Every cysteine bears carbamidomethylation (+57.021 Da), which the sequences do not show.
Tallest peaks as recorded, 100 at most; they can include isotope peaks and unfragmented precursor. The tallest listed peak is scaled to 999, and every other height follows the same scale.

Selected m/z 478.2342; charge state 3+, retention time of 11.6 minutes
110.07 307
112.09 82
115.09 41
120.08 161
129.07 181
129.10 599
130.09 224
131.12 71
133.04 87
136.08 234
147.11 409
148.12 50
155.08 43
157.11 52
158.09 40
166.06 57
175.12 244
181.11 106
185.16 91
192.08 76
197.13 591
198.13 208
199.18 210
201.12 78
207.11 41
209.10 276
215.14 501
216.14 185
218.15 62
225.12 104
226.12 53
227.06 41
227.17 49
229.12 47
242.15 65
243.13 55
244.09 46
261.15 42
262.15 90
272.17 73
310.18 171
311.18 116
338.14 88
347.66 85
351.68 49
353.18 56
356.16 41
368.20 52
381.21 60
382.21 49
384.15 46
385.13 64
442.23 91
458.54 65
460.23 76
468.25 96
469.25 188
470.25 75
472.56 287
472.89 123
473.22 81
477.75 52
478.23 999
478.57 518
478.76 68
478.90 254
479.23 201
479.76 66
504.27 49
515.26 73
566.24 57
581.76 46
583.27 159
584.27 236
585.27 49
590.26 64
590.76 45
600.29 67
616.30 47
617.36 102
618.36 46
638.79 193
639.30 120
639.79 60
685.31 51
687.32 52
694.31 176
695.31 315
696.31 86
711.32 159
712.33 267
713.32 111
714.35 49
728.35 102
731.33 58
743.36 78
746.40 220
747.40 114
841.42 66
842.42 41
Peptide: RPNFSECNRPR
Match probability: 90%
Modifications: only the fixed ones | Chemical formula: C58H93N23O18S | Explained intensity: 30% | Bond coverage: 7 of 10 | Neutral mass: 1431.681 Da | Residues the ladder does not order: S5-E6, C7-R9
Peaks accounted for: {"112.09": "imm(R-NH3)", "120.08": "imm(F)", "133.04": "imm(C(cam))", "157.11": "y1-H2O", "158.09": "y1-NH3", "175.12": "y1", "272.17": "y2", "351.68": "y5(2+)", "368.20": "b3", "472.56": "precursor-NH3(3+)", "472.89": "precursor-NH3(3+) isotope", "473.22": "precursor-NH3(3+) 2nd isotope", "478.23": "precursor(3+)", "478.57": "precursor(3+) isotope", "478.90": "precursor(3+) 2nd isotope", "479.23": "precursor(3+) 3rd isotope", "515.26": "b4", "581.76": "y9-NH3(2+)", "590.26": "y9(2+)", "590.76": "y9(2+) isotope", "638.79": "y10(2+)", "639.30": "y10(2+) isotope", "685.31": "y5-NH3", "713.32": "b6-H2O", "731.33": "b6"}

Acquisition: Experimental condition: organism: human gut metagenome; material: feces (ex vivo cultured gut microbiota). The enzyme used for digestion was trypsin. Instrument: Orbitrap Exploris 480, HCD.